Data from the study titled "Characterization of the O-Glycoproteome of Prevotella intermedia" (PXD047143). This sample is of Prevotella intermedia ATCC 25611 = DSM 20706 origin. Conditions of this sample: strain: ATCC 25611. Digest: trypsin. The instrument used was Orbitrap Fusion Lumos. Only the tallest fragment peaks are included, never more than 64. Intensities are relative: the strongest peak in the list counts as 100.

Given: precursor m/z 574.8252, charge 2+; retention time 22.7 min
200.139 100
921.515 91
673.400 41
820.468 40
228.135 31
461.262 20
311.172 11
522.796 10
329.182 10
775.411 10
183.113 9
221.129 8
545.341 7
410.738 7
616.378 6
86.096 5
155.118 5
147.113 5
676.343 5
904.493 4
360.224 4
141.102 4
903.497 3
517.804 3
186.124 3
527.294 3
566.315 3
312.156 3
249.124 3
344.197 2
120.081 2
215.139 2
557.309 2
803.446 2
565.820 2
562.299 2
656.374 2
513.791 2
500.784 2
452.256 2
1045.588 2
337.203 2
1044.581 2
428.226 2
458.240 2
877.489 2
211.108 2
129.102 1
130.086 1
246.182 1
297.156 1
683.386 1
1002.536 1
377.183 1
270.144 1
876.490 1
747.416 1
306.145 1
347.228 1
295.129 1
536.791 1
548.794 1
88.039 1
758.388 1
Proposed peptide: NITFGAK[Carbamidomethyl]NVK
P(correct): 90%
Alternative assignments: none found
Modified residues: carbamidomethylation on K7 | Elemental formula: C51H85N15O15 | Precursor error: +0.8 ppm | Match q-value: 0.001 | Residues the ladder does not order: none
Peak assignments: 86.096 imm(L/I) | 120.081 imm(F) | 129.102 y1-H2O | 130.086 y1-NH3 | 147.113 y1 | 200.139 a2 | 211.108 b2-NH3 | 215.139 internal-IT | 221.129 internal-TF-CO | 228.135 b2 | 246.182 y2 | 249.124 internal-TF | 306.145 internal-TFG | 311.172 b3-H2O | 312.156 b3-NH3 | 329.182 b3 | 337.203 y6 2+ | 360.224 y3 | 377.183 internal-TFGA | 410.738 y7 2+ | 428.226 internal-GAK[Carbamidomethyl]N | 452.256 y8-H2O 2+ | 458.240 b4-H2O | 461.262 y8 2+ | 517.804 y9 2+ | 545.341 y4 | 565.820 p-H2O 2+ | 566.315 p-NH3 2+ | 616.378 y5 | 656.374 y6-NH3 | 673.400 y6 | 803.446 y7-NH3 | 820.468 y7 | 903.497 y8-H2O | 904.493 y8-NH3 | 921.515 y8 | 1002.536 b9